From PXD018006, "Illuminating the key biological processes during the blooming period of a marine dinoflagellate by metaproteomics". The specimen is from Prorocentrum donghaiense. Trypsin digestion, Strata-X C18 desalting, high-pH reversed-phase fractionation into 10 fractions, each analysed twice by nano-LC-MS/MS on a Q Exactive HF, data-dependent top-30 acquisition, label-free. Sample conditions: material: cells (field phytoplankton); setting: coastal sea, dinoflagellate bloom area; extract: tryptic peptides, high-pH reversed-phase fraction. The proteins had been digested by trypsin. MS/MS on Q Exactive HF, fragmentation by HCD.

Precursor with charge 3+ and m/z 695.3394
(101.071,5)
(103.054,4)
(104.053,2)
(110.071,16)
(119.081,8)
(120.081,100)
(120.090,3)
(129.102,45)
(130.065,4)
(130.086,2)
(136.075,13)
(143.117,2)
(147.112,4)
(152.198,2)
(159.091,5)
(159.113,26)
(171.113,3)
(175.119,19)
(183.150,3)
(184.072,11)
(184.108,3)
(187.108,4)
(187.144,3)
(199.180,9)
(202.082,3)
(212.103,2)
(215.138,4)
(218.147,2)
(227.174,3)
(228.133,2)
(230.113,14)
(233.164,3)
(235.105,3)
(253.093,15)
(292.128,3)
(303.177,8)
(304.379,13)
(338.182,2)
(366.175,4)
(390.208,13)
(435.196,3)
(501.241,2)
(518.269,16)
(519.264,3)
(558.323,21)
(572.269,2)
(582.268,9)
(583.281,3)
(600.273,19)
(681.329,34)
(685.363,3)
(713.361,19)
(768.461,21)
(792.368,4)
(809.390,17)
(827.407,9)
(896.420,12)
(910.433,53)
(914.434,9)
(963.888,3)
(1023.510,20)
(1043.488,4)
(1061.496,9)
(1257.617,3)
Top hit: HDISFLNSFITQYQSGAR (90%)
Formula: C93H138N26O29; Calculated monoisotopic mass: 2083.0123 Da; Mass error: -7.6 ppm; Backbone bonds with an ion: 14 of 17; Observed mass: 2082.996 Da; Residues the ladder does not order: H1-D2, S4-F5, G16-A17
Peak identities: 120.081 imm. F | 910.433 y8 | 681.329 y6 | 1023.510 y9 | 175.119 y1 | 600.273 b5 | 713.361 b6 | 809.390 y7 | 110.071 imm. H | 518.269 y5 | 253.093 b2 | 230.113 internal-TQ | 390.208 y4 | 136.075 imm. Y | 896.420 b8-H2O | 184.072 internal-NS-H2O | 582.268 b5-H2O | 1061.496 b9 | 914.434 b8 | 827.407 b7 | 303.177 y3 | 101.071 imm. Q | 1043.488 b9-H2O | 792.368 y7-NH3 | 366.175 b3 | 215.138 internal-IT | 235.105 internal-SF | 187.144 internal-IT-CO | 1257.617 y11 | 685.363 a6 | 202.082 internal-NS | 292.128 internal-QY | 435.196 b4-H2O | 501.241 y5-NH3 | 338.182 a3 | 228.133 internal-LN | 212.103 internal-TQ-H2O